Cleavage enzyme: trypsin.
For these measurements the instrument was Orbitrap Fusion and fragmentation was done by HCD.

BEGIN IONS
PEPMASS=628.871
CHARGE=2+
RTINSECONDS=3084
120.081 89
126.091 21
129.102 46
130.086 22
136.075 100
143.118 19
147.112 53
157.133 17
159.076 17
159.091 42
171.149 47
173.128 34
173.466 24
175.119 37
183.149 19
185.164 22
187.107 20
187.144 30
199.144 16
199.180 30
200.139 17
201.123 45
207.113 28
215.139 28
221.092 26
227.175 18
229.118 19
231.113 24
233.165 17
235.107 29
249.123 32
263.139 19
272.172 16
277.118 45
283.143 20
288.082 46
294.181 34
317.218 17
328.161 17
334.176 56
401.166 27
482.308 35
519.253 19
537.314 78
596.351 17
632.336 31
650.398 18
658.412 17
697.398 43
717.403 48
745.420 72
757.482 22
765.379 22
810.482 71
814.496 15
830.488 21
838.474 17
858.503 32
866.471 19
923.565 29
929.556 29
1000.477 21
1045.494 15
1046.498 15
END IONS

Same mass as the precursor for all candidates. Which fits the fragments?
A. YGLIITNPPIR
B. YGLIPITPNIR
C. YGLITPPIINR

YGLIITNPPIR, labeled A.

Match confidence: high, 99%
Annotation: immonium Y = 136.075, y1 = 175.119, b2 = 221.092, b3 = 334.176, y4 = 482.308, y5 = 596.351, y6 = 697.398, y7 = 810.482, y8 = 923.565